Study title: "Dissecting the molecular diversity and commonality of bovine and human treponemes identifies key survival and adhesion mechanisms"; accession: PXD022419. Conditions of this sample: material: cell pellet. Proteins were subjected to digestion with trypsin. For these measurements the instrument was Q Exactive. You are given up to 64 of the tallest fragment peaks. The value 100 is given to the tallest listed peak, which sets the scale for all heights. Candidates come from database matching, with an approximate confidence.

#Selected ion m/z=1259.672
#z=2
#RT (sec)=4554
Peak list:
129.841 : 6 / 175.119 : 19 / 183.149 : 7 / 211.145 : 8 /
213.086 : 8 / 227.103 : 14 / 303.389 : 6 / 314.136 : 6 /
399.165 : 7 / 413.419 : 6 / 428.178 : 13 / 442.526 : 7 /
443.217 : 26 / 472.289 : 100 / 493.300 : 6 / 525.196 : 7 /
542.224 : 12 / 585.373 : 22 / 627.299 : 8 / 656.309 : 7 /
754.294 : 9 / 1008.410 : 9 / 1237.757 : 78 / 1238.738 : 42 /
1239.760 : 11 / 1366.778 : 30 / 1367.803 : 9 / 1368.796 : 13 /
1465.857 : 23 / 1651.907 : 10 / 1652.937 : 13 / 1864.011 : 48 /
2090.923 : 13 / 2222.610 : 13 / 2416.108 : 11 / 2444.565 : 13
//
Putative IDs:
1. IPESNNPDWVEPETILVIPSIR, probability 0.90
Mods: none
Chemical formula: C114H180N28O36
Calculated mass: 2517.3115 Da
Share of listed intensity explained: 57%
Protein match: Membrane protein TmpB (FUT82_12895, A0AAE6IVN6)
Protein positions: 333-354
Order taken from the database: I1-P2, E3-N6, P7-W9, V10-E11, P12-V17, P19-I21
Labelled peaks:
* 175.12 = y1
* 183.15 = a2
* 211.15 = b2
* 213.09 = int. PD
* 227.10 = int. PE
* 314.14 = int. PES
* 399.17 = int. PDW
* 428.18 = int. PESN
* 472.29 = y4
* 542.22 = int. PESNN
* 585.37 = y5
* 1237.76 = y11
* 1465.86 = y13
* 1864.01 = y16